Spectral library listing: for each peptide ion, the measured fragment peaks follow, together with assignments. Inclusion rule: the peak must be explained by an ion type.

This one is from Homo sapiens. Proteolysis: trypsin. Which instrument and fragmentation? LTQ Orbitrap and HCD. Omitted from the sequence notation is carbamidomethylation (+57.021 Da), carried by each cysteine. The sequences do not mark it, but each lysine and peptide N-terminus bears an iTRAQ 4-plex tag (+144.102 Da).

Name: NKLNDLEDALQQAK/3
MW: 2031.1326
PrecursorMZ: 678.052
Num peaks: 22
274.188 2 y1-NH3
291.216 49 y1
322.721 2 b3++
362.253 39 y2
379.743 15 b4++
428.744 7 b5-NH3++
437.256 100 b5++
473.284 31 y3-NH3
490.313 9 y3
493.798 4 b6++
531.353 2 b2
558.321 9 b7++
600.358 7 y4-H2O
601.344 23 y4-NH3
606.828 4 b8-H2O++
615.833 43 b8++
618.372 8 y4
644.438 3 b3
651.352 13 b9++
672.376 3 precursor-NH3+++
731.458 7 y5
802.487 3 y6
Assignment confidence: 0.99